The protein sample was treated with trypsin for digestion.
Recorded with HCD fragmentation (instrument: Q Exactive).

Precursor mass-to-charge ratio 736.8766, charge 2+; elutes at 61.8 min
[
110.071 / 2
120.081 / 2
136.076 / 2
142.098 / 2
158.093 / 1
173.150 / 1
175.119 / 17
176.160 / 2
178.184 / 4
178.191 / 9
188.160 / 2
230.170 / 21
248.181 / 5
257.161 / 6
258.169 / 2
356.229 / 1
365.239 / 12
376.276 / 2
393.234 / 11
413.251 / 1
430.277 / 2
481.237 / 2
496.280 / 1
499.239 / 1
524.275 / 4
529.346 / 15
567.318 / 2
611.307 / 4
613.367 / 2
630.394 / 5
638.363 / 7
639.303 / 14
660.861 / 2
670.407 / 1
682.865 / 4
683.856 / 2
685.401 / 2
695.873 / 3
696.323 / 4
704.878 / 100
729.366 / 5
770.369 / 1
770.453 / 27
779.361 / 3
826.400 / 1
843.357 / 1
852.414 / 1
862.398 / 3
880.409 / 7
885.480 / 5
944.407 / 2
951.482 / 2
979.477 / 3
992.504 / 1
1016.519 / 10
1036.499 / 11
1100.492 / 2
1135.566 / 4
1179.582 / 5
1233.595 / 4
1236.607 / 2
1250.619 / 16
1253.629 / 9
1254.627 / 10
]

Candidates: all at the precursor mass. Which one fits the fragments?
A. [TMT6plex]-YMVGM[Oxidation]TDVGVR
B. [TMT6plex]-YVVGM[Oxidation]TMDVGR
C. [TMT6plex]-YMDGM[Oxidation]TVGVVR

[TMT6plex]-YMDGM[Oxidation]TVGVVR, labeled C. Matching the b and y ions to the spectrum gives 4 for A, 2 for B and 11 for C.

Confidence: 99%
Annotated peaks:
m/z 136.076: Imm-Y
m/z 158.093: y1-NH3
m/z 175.119: y1
m/z 230.170: cleaved tag
m/z 257.161: y2-NH3
m/z 356.229: y3-NH3
m/z 365.239: a1
m/z 393.234: b1
m/z 413.251: y4-NH3
m/z 430.277: y4
m/z 496.280: a2
m/z 524.275: b2
m/z 529.346: y5
m/z 611.307: a3
m/z 613.367: y6-NH3
m/z 630.394: y6
m/z 639.303: b3
m/z 696.323: b4
m/z 704.878: parent-CH4SO^2
m/z 770.453: y8-CH4SO
m/z 779.361: b5-CH4SO
m/z 843.357: b5
m/z 880.409: b6-CH4SO
m/z 885.480: y9-CH4SO
m/z 944.407: b6
m/z 979.477: b7-CH4SO
m/z 1016.519: y10-CH4SO
m/z 1036.499: b8-CH4SO
m/z 1100.492: b8
m/z 1135.566: b9-CH4SO